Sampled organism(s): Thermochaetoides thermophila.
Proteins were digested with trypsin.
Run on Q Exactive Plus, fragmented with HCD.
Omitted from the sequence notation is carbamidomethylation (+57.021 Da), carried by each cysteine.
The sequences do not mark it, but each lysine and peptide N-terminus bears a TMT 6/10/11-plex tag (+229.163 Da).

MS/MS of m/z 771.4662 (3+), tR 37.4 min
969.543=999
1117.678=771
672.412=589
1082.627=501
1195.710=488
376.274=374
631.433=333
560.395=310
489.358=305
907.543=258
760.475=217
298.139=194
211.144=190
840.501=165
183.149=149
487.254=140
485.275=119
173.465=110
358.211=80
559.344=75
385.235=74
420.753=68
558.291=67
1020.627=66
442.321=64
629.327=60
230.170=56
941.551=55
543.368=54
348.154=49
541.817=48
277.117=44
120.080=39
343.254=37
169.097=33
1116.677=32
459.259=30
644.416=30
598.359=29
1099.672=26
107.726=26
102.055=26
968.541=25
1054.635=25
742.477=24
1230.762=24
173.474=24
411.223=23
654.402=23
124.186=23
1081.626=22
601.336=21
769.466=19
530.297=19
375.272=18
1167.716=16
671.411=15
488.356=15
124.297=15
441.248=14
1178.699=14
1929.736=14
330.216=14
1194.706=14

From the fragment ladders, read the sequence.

Taking the precursor at m/z 771.4662 with its charge of 3+, we get a neutral mass of 2311.377 Da.

The y-ion series, read from the C-terminus, with a start of 19.018 (water plus a proton):
y1 376.274: +357.256 = K(+229.16)
y2 489.358: +113.084 = L/I
y3 560.395: +71.037 = A
y4 631.433: +71.038 = A
y5 760.475: +129.042 = E
y6 907.543: +147.068 = F
y7 1020.627: +113.084 = L/I
y8 1117.678: +97.051 = P
y9 1230.762: +113.084 = L/I
From the final y ion to the whole peptide (MH+): 1081.62 = an unassigned stretch

b-ion series, N-terminus onward, starting at 1.007 (a proton):
b1 343.254: +342.247 = L/I with the terminal +229.16
b2 442.321: +99.067 = V
b3 543.368: +101.047 = T
b4 672.412: +129.044 = E
b5 769.466: +97.054 = P
b6 840.501: +71.035 = A
b7 969.543: +129.042 = E
b8 1082.627: +113.084 = L/I
b9 1195.710: +113.083 = L/I

LVTEPAEIIPLFEAALK matches; calculated mass 2311.381 Da. The masses do not tell L from I, so that choice is not read from the ladders.

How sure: almost certain, 99%
Matched peaks: immonium E 102.055 | immonium F 120.080 | int. PA 169.097 | int. IP-CO 183.149 | int. IP 211.144 | whole tag 230.170 | int. FE 277.117 | int. EPA 298.139 | b1 343.254 | int. FEA 348.154 | int. PLF 358.211 | y1 376.274 | int. PAEI 411.223 | b2 442.321 | int. PLFE 487.254 | y2 489.358 | b3 543.368 | int. PLFEA 558.291 | y8^2 559.344 | y3 560.395 | int. PLFEAA 629.327 | y4 631.433 | a4 644.416 | b4-H2O 654.402 | b4 672.412 | y5 760.475 | b5 769.466 | b6 840.501 | y6 907.543 | a7 941.551 | b7 969.543 | y7 1020.627 | a8 1054.635 | b8 1082.627 | y8-H2O 1099.672 | y8 1117.678 | a9 1167.716 | b9 1195.710 | y9 1230.762